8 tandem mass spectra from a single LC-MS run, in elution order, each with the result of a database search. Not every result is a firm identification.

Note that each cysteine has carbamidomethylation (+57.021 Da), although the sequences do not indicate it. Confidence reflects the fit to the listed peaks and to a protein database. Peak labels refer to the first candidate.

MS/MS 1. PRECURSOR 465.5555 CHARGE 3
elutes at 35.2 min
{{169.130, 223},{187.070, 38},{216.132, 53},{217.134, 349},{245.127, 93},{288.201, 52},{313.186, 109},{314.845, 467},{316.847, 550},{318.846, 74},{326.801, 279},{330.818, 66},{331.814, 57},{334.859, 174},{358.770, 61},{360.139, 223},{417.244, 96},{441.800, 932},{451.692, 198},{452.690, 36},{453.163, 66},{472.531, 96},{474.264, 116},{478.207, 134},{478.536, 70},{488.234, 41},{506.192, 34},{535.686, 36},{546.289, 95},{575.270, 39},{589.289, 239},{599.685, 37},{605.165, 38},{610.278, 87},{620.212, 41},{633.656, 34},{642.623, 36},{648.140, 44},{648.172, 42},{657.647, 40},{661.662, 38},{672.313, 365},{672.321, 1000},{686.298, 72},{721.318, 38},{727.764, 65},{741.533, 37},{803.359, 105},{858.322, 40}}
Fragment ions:
288.201 y2+ +IR
417.244 y3+ +E
546.289 y4+ +E
721.318 b6+
Candidates:
- KGYEDQQEEIR | probable
Calculated mass: 1393.6474 Da
Explained intensity: 4%
Bonds covered: 4 of 10
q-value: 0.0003
From protein: Formimidoyltetrahydrofolate cyclodeaminase (CPM_0209, A0A1N5SIH1)
Protein positions: 46-56
Organism: Cuniculiplasma divulgatum
Residues the ladder does not order: K1-Q6, I10-R11

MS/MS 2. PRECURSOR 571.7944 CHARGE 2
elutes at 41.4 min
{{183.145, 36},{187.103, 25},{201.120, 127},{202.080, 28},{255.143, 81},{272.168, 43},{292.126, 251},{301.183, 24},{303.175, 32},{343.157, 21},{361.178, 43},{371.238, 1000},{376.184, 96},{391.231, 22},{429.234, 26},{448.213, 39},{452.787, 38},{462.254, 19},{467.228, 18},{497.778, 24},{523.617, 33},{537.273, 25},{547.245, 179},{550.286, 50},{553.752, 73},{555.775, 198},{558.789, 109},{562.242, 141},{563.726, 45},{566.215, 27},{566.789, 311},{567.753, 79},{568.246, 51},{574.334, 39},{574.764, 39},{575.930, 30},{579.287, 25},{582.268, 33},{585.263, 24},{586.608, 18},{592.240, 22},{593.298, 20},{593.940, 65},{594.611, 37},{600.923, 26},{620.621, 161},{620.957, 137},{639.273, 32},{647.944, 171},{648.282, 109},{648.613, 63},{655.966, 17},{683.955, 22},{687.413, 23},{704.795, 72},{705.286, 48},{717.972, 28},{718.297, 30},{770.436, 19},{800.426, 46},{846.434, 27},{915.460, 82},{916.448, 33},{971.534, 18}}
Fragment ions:
303.175 y2+ +QR
800.426 y7+
915.460 y8+ +D
343.157 b3+ +NID
Candidates:
- NIDGLTPEQR | probable
Calculated mass: 1141.5728 Da
Explained intensity: 4%
Bonds covered: 3 of 9
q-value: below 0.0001
Residues the ladder does not order: N1-I2, G4-E8, Q9-R10

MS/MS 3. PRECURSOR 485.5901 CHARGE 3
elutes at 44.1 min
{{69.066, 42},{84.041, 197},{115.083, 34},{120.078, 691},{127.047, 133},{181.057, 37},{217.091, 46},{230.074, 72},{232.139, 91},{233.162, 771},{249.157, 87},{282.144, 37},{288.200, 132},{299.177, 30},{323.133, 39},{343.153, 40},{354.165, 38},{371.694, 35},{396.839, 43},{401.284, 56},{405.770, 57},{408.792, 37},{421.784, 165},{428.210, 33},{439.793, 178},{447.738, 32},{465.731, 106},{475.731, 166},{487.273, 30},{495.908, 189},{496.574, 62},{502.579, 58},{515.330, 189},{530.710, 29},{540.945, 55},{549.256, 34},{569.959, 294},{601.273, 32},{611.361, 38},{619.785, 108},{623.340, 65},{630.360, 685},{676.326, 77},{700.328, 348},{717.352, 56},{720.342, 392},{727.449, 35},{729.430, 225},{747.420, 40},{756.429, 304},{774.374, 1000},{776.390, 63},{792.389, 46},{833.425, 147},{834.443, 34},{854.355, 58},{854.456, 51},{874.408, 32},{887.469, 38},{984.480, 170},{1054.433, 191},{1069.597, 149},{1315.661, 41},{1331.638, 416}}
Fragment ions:
288.200 y2+ +LR
630.360 y5+ +ENV
729.430 y6+ +V
1069.597 y9+ +PDK
Candidates:
- EAANPDKVENVLR | probable
Calculated mass: 1453.7525 Da
Explained intensity: 13%
Bonds covered: 4 of 12
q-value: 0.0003
Residues the ladder does not order: E1-N4, P5-K7, E9-V11, L12-R13

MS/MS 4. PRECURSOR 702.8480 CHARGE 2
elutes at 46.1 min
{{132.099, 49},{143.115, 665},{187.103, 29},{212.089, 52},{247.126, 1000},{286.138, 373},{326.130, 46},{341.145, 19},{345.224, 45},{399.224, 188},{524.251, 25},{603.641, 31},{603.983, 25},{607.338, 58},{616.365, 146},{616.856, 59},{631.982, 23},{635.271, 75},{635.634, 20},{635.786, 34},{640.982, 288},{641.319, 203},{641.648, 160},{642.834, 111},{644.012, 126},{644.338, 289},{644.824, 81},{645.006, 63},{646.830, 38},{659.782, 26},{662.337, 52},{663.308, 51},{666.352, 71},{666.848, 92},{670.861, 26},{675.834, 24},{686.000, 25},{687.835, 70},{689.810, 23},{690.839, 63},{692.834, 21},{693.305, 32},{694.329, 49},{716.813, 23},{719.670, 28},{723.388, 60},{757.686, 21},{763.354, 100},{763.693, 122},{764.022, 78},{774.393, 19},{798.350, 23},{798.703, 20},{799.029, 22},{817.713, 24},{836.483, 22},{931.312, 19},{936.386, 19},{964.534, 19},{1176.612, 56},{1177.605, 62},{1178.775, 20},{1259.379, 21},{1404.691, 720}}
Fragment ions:
723.388 y6+
964.534 y8+ +QI
1176.612 y10+ +PD
694.329 prec-NH3++
1404.691 prec+
1177.605 y10+ isotope
Candidates:
- NNPDQIISYQGR | probable
Calculated mass: 1403.6793 Da
Explained intensity: 15%
Bonds covered: 3 of 11
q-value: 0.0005
From protein: Acyl-CoA synthetase (AMP-forming)/AMP-acid ligase II (CPM_0102, A0A1N5S995)
Protein positions: 19-30
Organism: Cuniculiplasma divulgatum
Residues the ladder does not order: P3-D4, Q5-I6, I7-R12

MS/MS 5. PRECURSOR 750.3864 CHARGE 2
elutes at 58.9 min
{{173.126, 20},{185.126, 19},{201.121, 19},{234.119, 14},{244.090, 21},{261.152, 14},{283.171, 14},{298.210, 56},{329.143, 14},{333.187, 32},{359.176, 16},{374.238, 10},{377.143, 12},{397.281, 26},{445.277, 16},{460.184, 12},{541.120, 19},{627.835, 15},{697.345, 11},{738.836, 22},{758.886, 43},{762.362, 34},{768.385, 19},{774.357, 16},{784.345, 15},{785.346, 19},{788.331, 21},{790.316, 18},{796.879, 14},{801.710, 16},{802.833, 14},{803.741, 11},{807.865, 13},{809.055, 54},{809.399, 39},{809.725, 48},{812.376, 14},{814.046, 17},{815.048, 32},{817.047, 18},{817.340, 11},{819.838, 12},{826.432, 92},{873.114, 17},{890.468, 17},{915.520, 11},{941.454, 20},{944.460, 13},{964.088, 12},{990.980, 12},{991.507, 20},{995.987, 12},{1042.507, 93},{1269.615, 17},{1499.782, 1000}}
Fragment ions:
261.152 y2+ +NK
374.238 y3+ +I
445.277 y4+ +A
915.520 y8+
359.176 b4+
627.835 y11-H2O++
1499.782 prec+
Candidates:
- AGVMPEDEILAINK | probable
Calculated mass: 1498.7701 Da
Explained intensity: 49%
Bonds covered: 5 of 13
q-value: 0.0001
From protein: Aminopeptidase specific for acidic amino acids (CPM_0400, A0A1N5T150)
Protein positions: 494-507
Organism: Cuniculiplasma divulgatum
Residues the ladder does not order: A1-M4, P5-E6, D7-L10, N13-K14

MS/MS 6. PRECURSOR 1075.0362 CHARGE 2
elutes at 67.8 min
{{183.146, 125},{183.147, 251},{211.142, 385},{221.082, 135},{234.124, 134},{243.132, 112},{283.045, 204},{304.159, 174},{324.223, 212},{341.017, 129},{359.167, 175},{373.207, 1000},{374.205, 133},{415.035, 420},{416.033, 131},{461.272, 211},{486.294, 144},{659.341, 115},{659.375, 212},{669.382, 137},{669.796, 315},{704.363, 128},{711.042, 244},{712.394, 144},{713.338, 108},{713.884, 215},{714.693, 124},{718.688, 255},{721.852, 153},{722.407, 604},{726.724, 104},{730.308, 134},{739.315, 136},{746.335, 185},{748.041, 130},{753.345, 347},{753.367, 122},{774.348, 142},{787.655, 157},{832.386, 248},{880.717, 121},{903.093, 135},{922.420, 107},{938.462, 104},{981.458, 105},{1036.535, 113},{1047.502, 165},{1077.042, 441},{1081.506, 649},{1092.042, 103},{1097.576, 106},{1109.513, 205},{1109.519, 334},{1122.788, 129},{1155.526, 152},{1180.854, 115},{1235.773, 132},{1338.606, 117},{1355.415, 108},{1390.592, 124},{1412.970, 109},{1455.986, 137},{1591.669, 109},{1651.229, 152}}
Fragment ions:
981.458 y9+
1109.513 y11+ +GA
1097.576 b10+
659.341 y13-H2O++
Candidates:
- QLDETLNLLGADGEIYEAGK | uncertain

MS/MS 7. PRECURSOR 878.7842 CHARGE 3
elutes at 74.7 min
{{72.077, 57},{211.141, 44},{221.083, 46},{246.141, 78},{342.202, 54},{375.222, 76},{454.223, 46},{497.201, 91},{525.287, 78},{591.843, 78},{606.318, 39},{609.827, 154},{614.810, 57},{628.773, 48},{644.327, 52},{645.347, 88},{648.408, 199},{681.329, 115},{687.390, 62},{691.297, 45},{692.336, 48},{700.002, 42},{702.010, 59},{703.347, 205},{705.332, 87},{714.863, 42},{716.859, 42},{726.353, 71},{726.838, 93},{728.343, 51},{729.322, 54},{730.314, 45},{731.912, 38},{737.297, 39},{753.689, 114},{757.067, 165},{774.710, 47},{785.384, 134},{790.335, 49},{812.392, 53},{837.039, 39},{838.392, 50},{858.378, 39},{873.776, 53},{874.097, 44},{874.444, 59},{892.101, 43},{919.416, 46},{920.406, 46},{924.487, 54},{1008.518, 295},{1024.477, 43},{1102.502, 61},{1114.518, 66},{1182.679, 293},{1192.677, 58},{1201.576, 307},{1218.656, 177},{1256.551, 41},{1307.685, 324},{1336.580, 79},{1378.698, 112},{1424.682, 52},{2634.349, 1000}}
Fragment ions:
1182.679 y10+
591.843 y10++
454.223 b4+
1256.551 b10+
628.773 b10++
726.838 b12++ +PV
1336.580 b11-NH3+
Candidates:
- ENLPERDELCPVPLNELNELLK | uncertain

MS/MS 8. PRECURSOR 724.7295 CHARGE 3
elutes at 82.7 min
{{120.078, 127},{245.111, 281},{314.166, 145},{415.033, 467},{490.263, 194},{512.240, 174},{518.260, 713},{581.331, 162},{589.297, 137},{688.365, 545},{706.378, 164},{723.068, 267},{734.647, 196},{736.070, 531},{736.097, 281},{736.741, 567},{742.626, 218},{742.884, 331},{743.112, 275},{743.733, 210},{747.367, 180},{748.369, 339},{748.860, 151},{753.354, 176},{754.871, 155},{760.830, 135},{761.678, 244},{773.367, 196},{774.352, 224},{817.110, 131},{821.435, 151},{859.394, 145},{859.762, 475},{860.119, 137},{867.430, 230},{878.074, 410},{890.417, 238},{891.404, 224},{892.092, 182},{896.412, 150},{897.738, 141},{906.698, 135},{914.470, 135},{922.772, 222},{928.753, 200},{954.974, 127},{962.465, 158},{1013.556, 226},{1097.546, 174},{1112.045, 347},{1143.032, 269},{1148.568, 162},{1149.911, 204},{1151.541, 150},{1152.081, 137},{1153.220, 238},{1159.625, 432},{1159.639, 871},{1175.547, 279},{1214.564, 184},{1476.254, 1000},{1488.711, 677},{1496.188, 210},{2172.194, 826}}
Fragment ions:
821.435 y7+
1159.639 y11+
314.166 b3+ +ALE
1013.556 b10+
2172.194 prec+
120.078 imm. F
Candidates:
- ALEVASSLIEPGALFLDVAEK | uncertain

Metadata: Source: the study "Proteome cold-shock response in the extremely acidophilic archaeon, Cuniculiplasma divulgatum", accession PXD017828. Sample from Cuniculiplasma divulgatum. Digestion of the proteins employed trypsin.